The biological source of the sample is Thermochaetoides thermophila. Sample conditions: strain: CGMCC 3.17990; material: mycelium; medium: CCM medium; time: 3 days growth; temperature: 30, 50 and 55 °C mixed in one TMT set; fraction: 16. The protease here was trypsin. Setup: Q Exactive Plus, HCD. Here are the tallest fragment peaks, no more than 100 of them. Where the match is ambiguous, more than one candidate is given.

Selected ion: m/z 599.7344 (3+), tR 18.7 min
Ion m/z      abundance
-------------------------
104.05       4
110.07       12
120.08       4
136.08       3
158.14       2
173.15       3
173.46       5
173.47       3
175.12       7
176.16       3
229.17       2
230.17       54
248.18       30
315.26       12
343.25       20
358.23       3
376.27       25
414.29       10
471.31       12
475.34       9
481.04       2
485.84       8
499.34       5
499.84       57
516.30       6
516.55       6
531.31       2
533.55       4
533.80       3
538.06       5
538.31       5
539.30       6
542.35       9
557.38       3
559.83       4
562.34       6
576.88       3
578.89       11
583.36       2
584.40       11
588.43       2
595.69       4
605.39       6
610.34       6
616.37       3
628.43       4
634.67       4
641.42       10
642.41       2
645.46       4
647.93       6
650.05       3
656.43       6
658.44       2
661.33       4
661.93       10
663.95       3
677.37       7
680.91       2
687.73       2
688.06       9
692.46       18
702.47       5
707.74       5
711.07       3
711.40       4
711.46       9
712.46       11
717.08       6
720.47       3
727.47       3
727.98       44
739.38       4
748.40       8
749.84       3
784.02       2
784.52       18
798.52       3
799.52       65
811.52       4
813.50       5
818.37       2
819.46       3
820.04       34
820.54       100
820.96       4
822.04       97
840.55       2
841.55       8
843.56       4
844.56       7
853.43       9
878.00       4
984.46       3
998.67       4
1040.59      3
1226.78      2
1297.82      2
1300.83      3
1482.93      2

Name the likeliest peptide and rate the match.
[TMT6plex]-IAGAVK[TMT6plex]PGGIVK[TMT6plex] (confident, 99%)

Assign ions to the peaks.
230.17 [intact tag] | 315.26 [a1] | 343.25 [b1] | 376.27 [y1] | 414.29 [b2] | 471.31 [b3] | 475.34 [y2] | 499.84 [b6²⁺] | 542.35 [b4] | 576.88 [b8²⁺] | 578.89 [y7²⁺] | 588.43 [y3] | 605.39 [b9²⁺] | 628.43 [y8²⁺] | 641.42 [b5] | 661.93 [b10²⁺] | 663.95 [y9²⁺] | 692.46 [y10²⁺] | 702.47 [y5] | 711.46 [b11²⁺] | 727.98 [y11²⁺] | 799.52 [y6] | 998.67 [b6]
Likely interfering peptide: [TMT6plex]-QIIQTMNEAGHGIR (3+), giving 175.12 [y1] | 539.30 [y5] | 584.40 [b3] | 610.34 [y6] | 712.46 [b4] | 739.38 [y7] | 813.50 [b5] | 853.43 [y8] | 984.46 [y9]